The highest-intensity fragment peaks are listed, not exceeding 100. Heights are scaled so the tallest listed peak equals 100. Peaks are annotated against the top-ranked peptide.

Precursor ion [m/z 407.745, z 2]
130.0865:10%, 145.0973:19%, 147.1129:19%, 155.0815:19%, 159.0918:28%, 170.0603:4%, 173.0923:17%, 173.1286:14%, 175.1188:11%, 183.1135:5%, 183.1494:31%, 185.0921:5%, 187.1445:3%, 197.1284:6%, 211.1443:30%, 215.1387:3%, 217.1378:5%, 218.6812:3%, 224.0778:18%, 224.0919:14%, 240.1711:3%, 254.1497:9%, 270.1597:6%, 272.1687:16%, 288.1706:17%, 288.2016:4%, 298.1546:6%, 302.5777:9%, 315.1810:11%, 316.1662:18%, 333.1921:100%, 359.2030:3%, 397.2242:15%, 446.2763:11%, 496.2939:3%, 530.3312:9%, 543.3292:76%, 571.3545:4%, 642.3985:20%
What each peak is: 147.1129 is y1 +K | 333.1921 is y2 +W | 446.2763 is y3 +I | 543.3292 is y4 +P | 272.1687 is y4++ | 642.3985 is y5 +V | 173.0923 is b2 +AT | 130.0865 is y1-NH3 | 315.1810 is y2-H2O | 316.1662 is y2-NH3 | 155.0815 is b2-H2O | 254.1497 is b3-H2O | 145.0973 is a2 | 183.1494 is PI-CO internal | 197.1284 is VP internal | 211.1443 is PI internal | 397.2242 is PIW internal | 496.2939 is VPIW internal | 159.0918 is immonium W
Candidates:
1. ATVPIWK	99%
Chemical formula: C40H63N9O9
Monoisotopic mass: 813.4749 Da
Bond coverage: 5 of 6
Protein match: Molybdopterin synthase catalytic subunit (KK1_022906, A0A151T0B2)
Neutral mass: 813.475 Da
Residues the ladder does not order: A1-T2

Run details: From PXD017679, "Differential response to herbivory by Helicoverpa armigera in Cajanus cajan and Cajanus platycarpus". Sample from Cajanus cajan. The sample: material: leaf. Proteolysis was carried out with trypsin. Spectra from Q Exactive HF.